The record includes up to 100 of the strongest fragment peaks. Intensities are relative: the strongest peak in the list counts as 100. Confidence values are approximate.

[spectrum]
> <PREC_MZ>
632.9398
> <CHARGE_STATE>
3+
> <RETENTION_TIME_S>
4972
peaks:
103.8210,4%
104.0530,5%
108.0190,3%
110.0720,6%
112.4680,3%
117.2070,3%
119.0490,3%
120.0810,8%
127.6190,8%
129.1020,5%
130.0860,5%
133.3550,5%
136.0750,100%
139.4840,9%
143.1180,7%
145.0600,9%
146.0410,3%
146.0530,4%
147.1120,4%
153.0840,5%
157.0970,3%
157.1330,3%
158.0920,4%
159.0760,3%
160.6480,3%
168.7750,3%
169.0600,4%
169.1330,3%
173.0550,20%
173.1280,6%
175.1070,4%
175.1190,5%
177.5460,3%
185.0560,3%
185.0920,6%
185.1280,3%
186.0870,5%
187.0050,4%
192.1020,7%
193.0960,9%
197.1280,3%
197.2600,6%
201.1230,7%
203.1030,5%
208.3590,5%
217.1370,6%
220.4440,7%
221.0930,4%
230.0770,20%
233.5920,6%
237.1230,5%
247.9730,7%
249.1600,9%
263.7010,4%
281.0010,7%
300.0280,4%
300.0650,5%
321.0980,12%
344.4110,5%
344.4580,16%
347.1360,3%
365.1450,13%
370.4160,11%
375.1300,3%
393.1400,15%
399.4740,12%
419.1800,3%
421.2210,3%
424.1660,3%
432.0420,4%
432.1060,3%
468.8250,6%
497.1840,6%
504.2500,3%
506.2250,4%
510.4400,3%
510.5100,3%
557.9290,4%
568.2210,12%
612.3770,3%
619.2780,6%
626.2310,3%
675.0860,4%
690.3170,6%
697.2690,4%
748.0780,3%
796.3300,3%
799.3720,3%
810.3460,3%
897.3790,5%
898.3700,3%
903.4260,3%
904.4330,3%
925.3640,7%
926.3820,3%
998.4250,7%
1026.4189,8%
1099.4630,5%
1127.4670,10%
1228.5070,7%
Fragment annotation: 147.1120 is y1 +K | 626.2310 is y3 +C[Glutathione]A | 697.2690 is y4 +A | 810.3460 is y5 +I | 925.3640 is y6 +D | 1026.4189 is y7 +T | 1127.4670 is y8 +T | 1228.5070 is y9 +T | 173.0550 is b2 +DG | 230.0770 is b3 +G | 393.1400 is b4 +Y | 506.2250 is b5 +L | 129.1020 is y1-H2O | 130.0860 is y1-NH3 | 201.1230 is y2-NH3 | 375.1300 is b4-H2O | 145.0600 is a2 | 365.1450 is a4 | 136.0750 is Y immonium
Putative peptide: DGGYLYTTTDIAC[Glutathione]AK
ID confidence: 0.90
Modifications: glutathionylation on C13
Chemical formula: C79H121N19O31S2
Calculated mass: 1895.7917 Da
Explained intensity: 38%
Bonds covered: 12 of 14
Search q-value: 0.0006
Protein: Arginine--tRNA ligase (argS, Q8XCH2)

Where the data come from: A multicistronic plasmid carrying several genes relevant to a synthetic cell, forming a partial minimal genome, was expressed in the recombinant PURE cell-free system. Conditions of this sample: material: cell-free expression reaction (PURE system); time: 16 h at 37 °C; extract: tryptic digest. Digestion protease: trypsin. What were the spectra measured on? Q Exactive.